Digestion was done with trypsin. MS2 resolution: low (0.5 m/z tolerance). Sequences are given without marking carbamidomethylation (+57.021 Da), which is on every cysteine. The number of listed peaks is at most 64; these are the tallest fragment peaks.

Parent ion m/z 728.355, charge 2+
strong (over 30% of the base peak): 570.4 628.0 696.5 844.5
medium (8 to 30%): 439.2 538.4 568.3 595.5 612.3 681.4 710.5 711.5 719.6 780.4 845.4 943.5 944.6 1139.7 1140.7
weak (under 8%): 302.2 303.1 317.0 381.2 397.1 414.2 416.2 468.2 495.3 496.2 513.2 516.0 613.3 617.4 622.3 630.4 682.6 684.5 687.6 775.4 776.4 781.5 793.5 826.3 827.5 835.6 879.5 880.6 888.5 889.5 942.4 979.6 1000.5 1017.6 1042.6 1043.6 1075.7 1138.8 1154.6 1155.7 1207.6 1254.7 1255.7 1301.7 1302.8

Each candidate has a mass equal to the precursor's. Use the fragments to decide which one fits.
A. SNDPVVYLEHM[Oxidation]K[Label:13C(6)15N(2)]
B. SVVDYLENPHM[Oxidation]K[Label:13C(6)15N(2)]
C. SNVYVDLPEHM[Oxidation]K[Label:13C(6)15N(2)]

A, i.e. SNDPVVYLEHM[Oxidation]K[Label:13C(6)15N(2)]. b and y ions matched: 21 for A, 6 for B and 11 for C.

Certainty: very high
Peak identities: 302.2 -> y2; 317.0 -> b3; 397.1 -> b4-NH3; 414.2 -> b4; 439.2 -> y3; 495.3 -> b5-H2O; 496.2 -> b5-NH3; 513.2 -> b5; 568.3 -> y4; 570.4 -> y9²⁺; 612.3 -> b6; 613.3 -> b6 M+1; 628.0 -> y10²⁺; 681.4 -> y5; 682.6 -> y5 M+1; 719.6 -> prec-H2O²⁺; 775.4 -> b7; 776.4 -> b7 M+1; 827.5 -> y6-NH3; 844.5 -> y6; 845.4 -> y6 M+1; 888.5 -> b8; 889.5 -> b8 M+1; 943.5 -> y7; 944.6 -> y7 M+1; 1000.5 -> b9-NH3; 1017.6 -> b9; 1042.6 -> y8; 1043.6 -> y8 M+1; 1139.7 -> y9; 1140.7 -> y9 M+1; 1154.6 -> b10; 1155.7 -> b10 M+1; 1254.7 -> y10; 1301.7 -> b11; 1302.8 -> b11 M+1